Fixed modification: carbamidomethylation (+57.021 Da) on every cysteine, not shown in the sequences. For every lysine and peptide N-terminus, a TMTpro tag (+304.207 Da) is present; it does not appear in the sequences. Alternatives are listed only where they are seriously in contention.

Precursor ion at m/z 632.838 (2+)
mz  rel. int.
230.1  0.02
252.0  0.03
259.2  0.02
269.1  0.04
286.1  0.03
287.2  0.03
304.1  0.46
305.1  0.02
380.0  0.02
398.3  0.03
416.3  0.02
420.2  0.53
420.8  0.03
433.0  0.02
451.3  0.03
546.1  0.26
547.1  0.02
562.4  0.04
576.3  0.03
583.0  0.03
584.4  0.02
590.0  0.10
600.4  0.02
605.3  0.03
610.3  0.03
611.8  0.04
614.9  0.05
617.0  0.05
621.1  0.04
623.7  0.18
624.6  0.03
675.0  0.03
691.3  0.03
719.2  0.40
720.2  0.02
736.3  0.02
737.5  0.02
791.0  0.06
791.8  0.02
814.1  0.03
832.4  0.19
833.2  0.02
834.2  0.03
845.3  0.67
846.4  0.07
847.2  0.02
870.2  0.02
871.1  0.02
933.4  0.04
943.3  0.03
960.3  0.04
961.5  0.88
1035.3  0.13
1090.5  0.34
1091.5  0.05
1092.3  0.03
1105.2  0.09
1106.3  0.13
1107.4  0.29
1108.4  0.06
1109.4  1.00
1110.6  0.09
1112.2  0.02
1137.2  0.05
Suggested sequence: DGIEIEER (confident)
Mods: only the fixed ones
Theoretical neutral mass: 1263.6631 Da
Explained intensity: 60%
Cleavages seen: 6 of 7
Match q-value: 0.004
Measured neutral mass: 1263.661 Da
Residues whose order the peaks leave open: G2-I3
Assignments: 961.5 b6; 845.3 y7; 420.2 b1; 304.1 y2; 719.2 b4; 1090.5 b7; 546.1 y4; 832.4 b5; 623.7 precursor-H2O++; 590.0 b3; 846.4 y7 iso1; 1091.5 b7 iso1; 933.4 a6; 562.4 a3; 286.1 y2-H2O; 691.3 a4; 943.3 b6-H2O; 547.1 y4 iso1; 720.2 b4 iso1; 833.2 b5 iso1

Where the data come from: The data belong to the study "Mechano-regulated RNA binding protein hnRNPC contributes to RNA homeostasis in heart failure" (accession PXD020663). Species: Homo sapiens. Digestion protease: trypsin. Fragment spectra were generated by CID and measured on Orbitrap Fusion Lumos. MS2 resolution: low (0.5 m/z tolerance).